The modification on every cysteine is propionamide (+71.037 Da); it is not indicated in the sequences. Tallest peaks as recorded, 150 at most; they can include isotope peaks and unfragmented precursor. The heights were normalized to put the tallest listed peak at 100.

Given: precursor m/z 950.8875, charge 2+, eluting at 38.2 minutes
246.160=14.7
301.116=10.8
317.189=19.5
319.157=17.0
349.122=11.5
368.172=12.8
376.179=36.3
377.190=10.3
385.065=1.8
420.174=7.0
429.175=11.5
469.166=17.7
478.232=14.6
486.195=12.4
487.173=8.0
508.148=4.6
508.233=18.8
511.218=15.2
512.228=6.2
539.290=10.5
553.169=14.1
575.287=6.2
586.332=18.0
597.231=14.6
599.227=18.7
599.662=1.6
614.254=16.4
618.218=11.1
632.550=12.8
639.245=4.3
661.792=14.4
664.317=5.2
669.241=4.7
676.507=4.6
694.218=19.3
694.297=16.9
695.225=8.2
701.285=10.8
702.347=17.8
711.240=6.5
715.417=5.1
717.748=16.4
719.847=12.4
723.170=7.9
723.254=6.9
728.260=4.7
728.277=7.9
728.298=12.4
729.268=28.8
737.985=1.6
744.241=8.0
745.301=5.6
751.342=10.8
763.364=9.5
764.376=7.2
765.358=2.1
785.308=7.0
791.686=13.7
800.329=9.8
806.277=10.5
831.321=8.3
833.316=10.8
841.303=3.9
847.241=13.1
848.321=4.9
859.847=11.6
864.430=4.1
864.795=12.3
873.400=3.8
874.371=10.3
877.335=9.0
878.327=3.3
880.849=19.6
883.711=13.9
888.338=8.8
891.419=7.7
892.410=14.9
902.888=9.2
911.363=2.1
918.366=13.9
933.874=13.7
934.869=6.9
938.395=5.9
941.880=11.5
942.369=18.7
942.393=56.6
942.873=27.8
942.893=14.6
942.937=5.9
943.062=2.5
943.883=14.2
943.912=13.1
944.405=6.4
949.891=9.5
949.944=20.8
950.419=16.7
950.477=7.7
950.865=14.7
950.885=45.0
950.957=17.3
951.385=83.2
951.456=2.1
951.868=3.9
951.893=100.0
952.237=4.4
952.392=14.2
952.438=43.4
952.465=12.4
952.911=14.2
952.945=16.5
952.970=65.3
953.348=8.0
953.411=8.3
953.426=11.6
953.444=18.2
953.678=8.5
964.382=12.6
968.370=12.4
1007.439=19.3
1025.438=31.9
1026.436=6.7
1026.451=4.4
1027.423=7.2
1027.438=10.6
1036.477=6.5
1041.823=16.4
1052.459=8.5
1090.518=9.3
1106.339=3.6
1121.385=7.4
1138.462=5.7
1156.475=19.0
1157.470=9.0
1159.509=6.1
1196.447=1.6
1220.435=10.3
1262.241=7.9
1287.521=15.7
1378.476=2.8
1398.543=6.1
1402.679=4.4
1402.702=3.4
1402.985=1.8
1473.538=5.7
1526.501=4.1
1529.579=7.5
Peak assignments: y3 +N[Deamidated]GK at 319.16; y4 +G at 376.18; y8 at 938.40; y9 +S at 1025.44; y10 +M at 1156.48; y11 +M at 1287.52; b4 at 429.18; b5 +G at 486.20; b6 +Q at 614.25; b7 +M at 745.30; y9-H2O at 1007.44; y10-H2O at 1138.46; y12-NH3 at 1398.54; y13-NH3 2+ at 728.30; y14-NH3 2+ at 785.31; y16-NH3 2+ at 878.33; b5-NH3 at 469.17; b6-NH3 at 597.23; b7-NH3 at 728.26; b11-H2O at 1220.44; prec-H2O 2+ at 941.88; prec-NH3 2+ at 942.37; prec 2+ at 950.89; internal-GEN at 301.12; prec-NH3 2+ M+1 at 942.87; prec 2+ M+1 at 951.39; prec 2+ M+2 at 951.89; prec 2+ M+3 at 952.39; y9 M+1 at 1026.44; y10 M+1 at 1157.47
Likeliest peptide: QGENGQMMSCTCLGN[Deamidated]GK (confidence 80%); or other (confidence 20%)
Measured neutral mass: 1899.760 Da

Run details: Sampled organism(s): Homo sapiens. Experimental condition: material: cerebral cortex; clinical group: Alzheimer disease; extract: sarkosyl-insoluble fraction. Cleaved with trypsin. Instrument used: timsTOF Pro.